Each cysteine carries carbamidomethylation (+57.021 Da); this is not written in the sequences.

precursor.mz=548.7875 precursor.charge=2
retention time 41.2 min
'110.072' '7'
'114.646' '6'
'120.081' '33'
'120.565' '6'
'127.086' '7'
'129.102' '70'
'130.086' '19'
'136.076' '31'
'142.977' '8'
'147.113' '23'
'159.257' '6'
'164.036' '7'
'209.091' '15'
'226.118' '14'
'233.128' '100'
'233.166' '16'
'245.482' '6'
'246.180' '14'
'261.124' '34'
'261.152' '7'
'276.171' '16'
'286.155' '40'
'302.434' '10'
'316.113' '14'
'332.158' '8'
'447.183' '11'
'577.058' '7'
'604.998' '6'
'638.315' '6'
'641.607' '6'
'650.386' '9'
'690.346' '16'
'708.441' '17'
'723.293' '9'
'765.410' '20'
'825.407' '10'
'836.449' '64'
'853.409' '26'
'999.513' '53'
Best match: PYADEFKVK
P(correct): 0.99
PTMs: none | Molecular formula: C52H77N11O15 | Calculated monoisotopic mass: 1095.5601 Da | Precursor mass error: +0.4 ppm | Explained intensity: 68% | Protein match: Apolipoprotein A-IV (APOA4, P06727) | Taxon: Homo sapiens
Peak assignments: a2 (233.128); y1-H2O (129.102); y7 (836.449); y8 (999.513); b2 (261.124); immonium F (120.081); immonium Y (136.076); y1 (147.113); y6 (765.410); y1-NH3 (130.086); FK internal (276.171); y2 (246.180); ADE internal (316.113); b4 (447.183); b6 (723.293); y5 (650.386); b3 (332.158)

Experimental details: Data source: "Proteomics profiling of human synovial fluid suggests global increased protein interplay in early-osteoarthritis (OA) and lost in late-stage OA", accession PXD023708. Species: Homo sapiens. Sample details: material: synovial fluid; clinical group: knee osteoarthritis. The protease used was trypsin. Spectra from Q Exactive HF-X, fragmentation method HCD.